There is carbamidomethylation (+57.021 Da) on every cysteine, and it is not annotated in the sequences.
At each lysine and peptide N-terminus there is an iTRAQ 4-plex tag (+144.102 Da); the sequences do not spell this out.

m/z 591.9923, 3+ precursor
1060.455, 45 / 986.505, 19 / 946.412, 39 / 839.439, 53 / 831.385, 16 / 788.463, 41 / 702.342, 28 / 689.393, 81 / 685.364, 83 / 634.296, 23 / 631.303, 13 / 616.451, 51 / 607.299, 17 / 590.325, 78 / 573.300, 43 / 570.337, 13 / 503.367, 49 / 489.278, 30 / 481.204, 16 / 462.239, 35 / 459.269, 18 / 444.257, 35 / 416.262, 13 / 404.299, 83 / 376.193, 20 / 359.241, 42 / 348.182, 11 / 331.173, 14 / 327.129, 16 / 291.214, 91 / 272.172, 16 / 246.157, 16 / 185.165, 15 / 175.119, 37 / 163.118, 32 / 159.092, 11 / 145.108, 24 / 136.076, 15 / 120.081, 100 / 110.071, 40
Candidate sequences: {"TIPNDPGFVVTLSNR": "very strong, 99%"}
Formula: C76[13C]3H128N21[15N]O24 | Theoretical neutral mass: 1772.9543 Da | Precursor mass error: +0.4 ppm | Bonds covered: 11 of 14 | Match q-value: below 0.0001 | Precursor neutral mass: 1772.955 Da
Peak identities:
120.081: Imm-F
685.364: b_5
689.393: y_6
590.325: y_5
839.439: b_7
573.300: y_5-NH3
359.241: b_2
788.463: y_7
175.119: y_1
489.278: y_4
145.108: whole tag
376.193: y_3
986.505: b_8
327.129: int. PND
481.204: int. PNDPG
246.157: b_1
570.337: b_4

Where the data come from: The sample analysed here came from Mus musculus. Sample details: material: sperm; itraq mix: Cmtm4 knockout and wild type. Protease: trypsin. Acquisition was done on Q Exactive.